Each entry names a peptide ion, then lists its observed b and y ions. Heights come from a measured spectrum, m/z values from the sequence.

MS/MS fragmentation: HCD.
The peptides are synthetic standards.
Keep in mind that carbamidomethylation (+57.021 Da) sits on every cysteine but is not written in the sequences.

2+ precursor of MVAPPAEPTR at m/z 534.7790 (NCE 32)
```text
    175.12 [6] y1
    231.12 [34] b2
    302.15 [10] b3
    335.68 [23] y6^2+
    373.22 [7] y3
    384.21 [100] y7^2+
    419.72 [2] y8^2+
    502.26 [2] y4
    573.30 [7] y5
    670.35 [45] y6
    767.40 [45] y7
    838.44 [36] y8
    937.51 [4] y9
```

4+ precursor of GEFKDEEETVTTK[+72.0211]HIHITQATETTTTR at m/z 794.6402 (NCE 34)
```text
    175.12 [25] y1
    187.07 [25] b2
    276.17 [29] y2
    334.14 [9] b3
    377.21 [17] y3
    478.26 [30] y4
    482.70 [5] b8^2+
    533.22 [13] b9^2+
    577.26 [14] b5
    579.31 [87] y5
    633.28 [5] b11^2+
    651.98 [8] b16^3+
    671.35 [6] y17^3+
    680.35 [14] y12^2+
    706.30 [15] b6
    708.35 [66] y6
    723.36 [9] b18^3+
    738.06 [6] y19^3+
    766.04 [10] b19^3+
    789.72 [13] b20^3+
    805.42 [17] y14^2+
    809.40 [100] y7
    835.35 [32] b7
    852.39 [5] b14^2+
    880.44 [82] y8
    905.48 [30] y15^2+
    908.93 [11] b15^2+
    956.00 [37] y16^2+
    964.39 [34] b8
    977.46 [24] b16^2+
    1006.52 [86] y17^2+
    1008.50 [45] y9
    1034.01 [5] b17^2+
    1056.06 [16] y18^2+
    1065.44 [41] b9
    1084.53 [9] b18^2+
    1106.58 [15] y19^2+
    1109.54 [85] y10
    1148.56 [7] b19^2+
    1164.51 [13] b10
    1222.63 [27] y11
    1359.69 [56] y12
    1472.77 [19] y13
    1566.72 [4] b13
    1609.83 [5] y14
```

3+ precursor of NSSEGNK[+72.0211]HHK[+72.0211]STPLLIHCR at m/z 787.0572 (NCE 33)
```text
    175.12 [39] y1
    202.08 [100] b2
    349.69 [23] y5^2+
    726.33 [21] b12^2+
    831.40 [19] b14^2+
```

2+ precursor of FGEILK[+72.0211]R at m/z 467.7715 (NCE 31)
```text
    175.12 [32] y1
    205.10 [62] b2
    301.21 [4] y4^2+
    334.14 [48] b3
    375.24 [31] y2
    447.22 [5] b4
    488.32 [73] y3
    601.40 [70] y4
    730.45 [46] y5
    760.42 [1] b6
    787.47 [100] y6
```

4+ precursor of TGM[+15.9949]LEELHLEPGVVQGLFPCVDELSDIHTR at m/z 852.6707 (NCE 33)
```text
    159.08 [10] b2
    175.12 [20] y1
    207.12 [2] y3^2+
    263.66 [3] y4^2+
    276.17 [19] y2
    281.16 [3] y7^3+
    306.11 [28] b3
    364.69 [2] y6^2+
    413.23 [34] y3
    419.20 [7] b4
    464.22 [3] b8^2+
    526.31 [49] y4
    543.26 [2] y9^2+
    548.24 [6] b5
    585.28 [12] b10^2+
    592.80 [3] y10^2+
    633.81 [4] b11^2+
    641.34 [20] y5
    662.32 [34] b12^2+
    677.28 [4] b6
    711.85 [38] b13^2+
    728.37 [72] y6
    761.38 [14] b14^2+
    790.37 [7] b7
    825.41 [4] b15^2+
    841.45 [47] y7
    853.92 [25] b16^2+
    873.44 [22] y23^3+
    910.47 [6] b17^2+
    927.42 [21] b8
    970.50 [46] y8
    1040.51 [28] b9
    1085.52 [100] y9
    1169.55 [89] b10
    1184.59 [60] y10
    1323.62 [39] b12
    1422.69 [35] b13
    1521.76 [16] b14
    1617.28 [17] b29^2+
    1758.85 [2] y15
```

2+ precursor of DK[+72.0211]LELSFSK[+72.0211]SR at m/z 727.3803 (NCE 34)
```text
    175.12 [30] y1
    262.15 [8] y2
    316.15 [100] b2
    429.23 [44] b3
    462.27 [7] y3
    549.30 [19] y4
    558.28 [11] b4
    696.37 [34] y5
    783.40 [88] y6
    896.48 [71] y7
    1025.53 [98] y8
    1138.61 [97] y9
```

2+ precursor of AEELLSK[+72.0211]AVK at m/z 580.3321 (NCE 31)
```text
    147.11 [100] y1
    201.09 [33] b2
    246.18 [2] y2
    317.22 [3] y3
    330.13 [28] b3
    415.77 [2] y7^2+
    422.23 [2] b7^2+
    443.21 [4] b4
    480.29 [2] y8^2+
    517.33 [5] y4
    556.30 [1] b5
    604.37 [20] y5
    643.33 [1] b6
    717.45 [22] y6
    830.53 [10] y7
    843.45 [1] b7
    914.48 [2] b8
    959.58 [28] y8
    1013.55 [1] b9
```

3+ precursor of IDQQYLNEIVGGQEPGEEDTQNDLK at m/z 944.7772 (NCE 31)
```text
    147.11 [23] y1
    229.12 [11] b2
    245.14 [7] y4^2+
    260.20 [19] y2
    357.18 [23] b3
    375.22 [7] y3
    485.24 [25] b4
    489.27 [12] y4
    617.33 [11] y5
    623.28 [88] y11^2+
    648.30 [27] b5
    687.80 [3] y12^2+
    718.37 [22] y6
    761.38 [9] b6
    780.34 [1] y14^2+
    808.86 [2] y15^2+
    833.40 [24] y7
    858.39 [8] y16^2+
    875.43 [4] b7
    914.93 [2] y17^2+
    962.44 [17] y8
    1004.47 [31] b8
    1036.47 [2] y19^2+
    1091.49 [3] y9
    1117.55 [12] b9
    1148.51 [17] y10
    1174.55 [1] y21^2+
    1216.62 [3] b10
    1245.56 [100] y11
    1273.64 [1] b11
    1302.61 [3] y23^2+
    1374.60 [9] y12
    1458.72 [1] b13
    1502.66 [2] y13
    1559.68 [1] y14
    1587.76 [2] b14
    1616.70 [6] y15
    1715.77 [1] y16
    1828.86 [1] y17
```

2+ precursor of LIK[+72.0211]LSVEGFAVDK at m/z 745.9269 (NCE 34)
```text
    147.11 [36] y1
    227.18 [19] b2
    262.14 [24] y2
    361.21 [17] y3
    427.29 [75] b3
    432.25 [18] y4
    579.31 [12] y5
    636.34 [34] y6
    765.38 [32] y7
    864.45 [19] y8
    951.48 [100] y9
    1064.56 [78] y10
    1264.68 [45] y11
```

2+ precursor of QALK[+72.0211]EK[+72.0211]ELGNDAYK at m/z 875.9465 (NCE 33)
```text
    147.11 [74] y1
    310.18 [28] y2
    313.19 [28] b3
    381.21 [15] y3
    496.24 [15] y4
    610.28 [12] y5
    667.30 [100] y6
    780.39 [56] y7
    909.43 [83] y8
    971.50 [21] b7
    1109.55 [67] y9
    1238.59 [90] y10
```

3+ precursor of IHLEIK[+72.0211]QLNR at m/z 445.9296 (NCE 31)
```text
    145.08 [1] y2^2+
    175.12 [25] y1
    201.63 [2] y3^2+
    247.14 [1] b4^2+
    251.15 [58] b2
    289.16 [32] y2
    364.23 [31] b3
    365.71 [7] y5^2+
    402.25 [66] y3
    403.74 [6] b6^2+
    422.26 [2] y6^2+
    467.77 [1] b7^2+
    493.28 [57] b4
    524.31 [1] b8^2+
    530.30 [100] y4
    606.36 [46] b5
    730.42 [12] y5
    806.48 [10] b6
    843.50 [1] y6
    934.54 [3] b7
    972.55 [1] y7
```

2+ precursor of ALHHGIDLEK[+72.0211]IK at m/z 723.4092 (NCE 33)
```text
    147.11 [30] y1
    185.13 [7] b2
    260.20 [20] y2
    322.19 [95] b3
    459.25 [16] b4
    460.31 [24] y3
    493.76 [9] b9^2+
    516.27 [5] b5
    562.82 [54] y9^2+
    589.36 [7] y4
    593.81 [17] b10^2+
    629.35 [10] b6
    631.35 [47] y10^2+
    702.44 [26] y5
    744.38 [25] b7
    817.47 [16] y6
    857.46 [10] b8
    930.55 [12] y7
    986.51 [32] b9
    987.57 [77] y8
    1124.63 [100] y9
    1186.62 [32] b10
    1261.69 [7] y10
    1299.71 [9] b11
```

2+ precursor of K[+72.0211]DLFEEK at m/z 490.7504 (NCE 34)
```text
    147.11 [74] y1
    276.16 [80] y2
    316.15 [98] b2
    405.20 [32] y3
    429.23 [59] b3
    552.27 [67] y4
    576.30 [5] b4
    665.35 [81] y5
    780.38 [100] y6
```

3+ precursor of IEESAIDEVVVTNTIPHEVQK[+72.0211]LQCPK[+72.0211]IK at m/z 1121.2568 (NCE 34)
```text
    147.11 [11] y1
    243.13 [100] b2
    260.20 [14] y2
    372.18 [38] b3
    459.21 [15] b4
    530.25 [48] b5
    557.37 [73] y4
    643.33 [15] b6
    758.36 [12] b7
    874.97 [16] y13^2+
    986.47 [10] b9
```